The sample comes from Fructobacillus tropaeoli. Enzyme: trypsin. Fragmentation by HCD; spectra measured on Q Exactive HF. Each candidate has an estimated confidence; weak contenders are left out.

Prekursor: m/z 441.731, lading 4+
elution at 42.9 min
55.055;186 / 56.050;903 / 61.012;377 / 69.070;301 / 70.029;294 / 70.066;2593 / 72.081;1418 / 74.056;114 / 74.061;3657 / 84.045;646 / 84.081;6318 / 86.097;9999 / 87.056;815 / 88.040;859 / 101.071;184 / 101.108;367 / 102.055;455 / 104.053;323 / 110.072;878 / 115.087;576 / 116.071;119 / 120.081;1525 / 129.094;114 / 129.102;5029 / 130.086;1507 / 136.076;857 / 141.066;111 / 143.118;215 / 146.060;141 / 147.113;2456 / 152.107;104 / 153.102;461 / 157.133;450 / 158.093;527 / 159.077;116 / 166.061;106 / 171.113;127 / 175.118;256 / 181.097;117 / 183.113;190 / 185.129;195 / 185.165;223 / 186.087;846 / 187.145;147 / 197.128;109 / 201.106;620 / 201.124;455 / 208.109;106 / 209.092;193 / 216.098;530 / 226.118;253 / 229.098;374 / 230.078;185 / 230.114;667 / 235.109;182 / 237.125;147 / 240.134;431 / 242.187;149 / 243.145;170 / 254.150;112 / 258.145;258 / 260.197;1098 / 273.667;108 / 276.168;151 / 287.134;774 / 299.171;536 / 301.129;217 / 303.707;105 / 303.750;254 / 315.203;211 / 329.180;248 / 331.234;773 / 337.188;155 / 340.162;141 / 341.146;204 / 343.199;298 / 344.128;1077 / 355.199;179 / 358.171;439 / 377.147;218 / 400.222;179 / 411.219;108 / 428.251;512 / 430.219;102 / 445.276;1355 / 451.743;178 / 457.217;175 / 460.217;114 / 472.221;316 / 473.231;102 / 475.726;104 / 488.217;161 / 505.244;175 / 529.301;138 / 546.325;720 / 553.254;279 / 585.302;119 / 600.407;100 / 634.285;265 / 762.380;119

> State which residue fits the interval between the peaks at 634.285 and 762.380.
The observed gap, 128.095, agrees with the residue mass of lysine (K), 128.095.

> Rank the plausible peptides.
KNDFEKPMDLTNAIK (0.99)

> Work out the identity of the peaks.
147.113 = y1, 74.061 = y1(2+), 260.197 = y2, 331.234 = y3, 445.276 = y4, 546.325 = y5, 273.667 = y5(2+), 243.145 = b2, 358.171 = b3, 505.244 = b4, 634.285 = b5, 762.380 = b6, 430.219 = b7(2+), 553.254 = b9(2+), 129.102 = y1-H2O, 130.086 = y1-NH3, 242.187 = y2-H2O, 428.251 = y4-NH3, 529.301 = y5-NH3, 226.118 = b2-NH3, 340.162 = b3-H2O, 341.146 = b3-NH3, 488.217 = b4-NH3, 101.108 = a1, 157.133 = AI-CO internal, 158.093 = NA-CO internal, 185.129 = AI internal, 186.087 = NA internal, 216.098 = TN internal, 230.078 = ND internal, 240.134 = EK-H2O internal, 258.145 = EK internal, 287.134 = TNA internal, 299.171 = NAI internal, 329.180 = LTN internal, 337.188 = EKP-H2O internal, 344.128 = PMD internal, 355.199 = EKP internal, 377.147 = NDF internal, 400.222 = LTNA internal, 472.221 = KPMD internal, 70.066 = P immonium, 84.045 = E-H2O immonium, 84.081 = K-NH3 immonium, 86.097 = L/I immonium, 87.056 = N immonium, 88.040 = D immonium, 102.055 = E immonium, 104.053 = M immonium, 120.081 = F immonium